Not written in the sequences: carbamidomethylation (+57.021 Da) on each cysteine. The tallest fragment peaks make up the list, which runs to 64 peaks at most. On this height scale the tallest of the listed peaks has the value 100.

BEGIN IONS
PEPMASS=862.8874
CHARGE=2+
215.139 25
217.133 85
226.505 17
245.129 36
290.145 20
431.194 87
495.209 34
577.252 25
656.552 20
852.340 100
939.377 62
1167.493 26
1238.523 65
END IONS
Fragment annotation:
mz,ion
215.139,a2+
217.133,internal PF-CO
245.129,internal PF
431.194,internal PFAD
495.209,y4+
852.340,y7+
939.377,y8+
1167.493,y10+
1238.523,y11+
Best hit: EIPFADLSPMECGMK 90%
Modified residues: only the fixed ones | Chemical formula: C74H117N17O24S3 | Residues the ladder does not order: E1-F4, D6-L7, P9-E11, C12-K15

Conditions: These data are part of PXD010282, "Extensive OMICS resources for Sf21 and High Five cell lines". Organisms in this study: Spodoptera frugiperda and Trichoplusia ni. Experimental condition: strain: High Five; material: cells; extract: tryptic peptides, high pH reversed-phase prefractionated; method: MaxQuant Andromeda peak list, HCD FTMS. Digest: trypsin. The software merged each recognised isotope cluster into one peak at charge 1.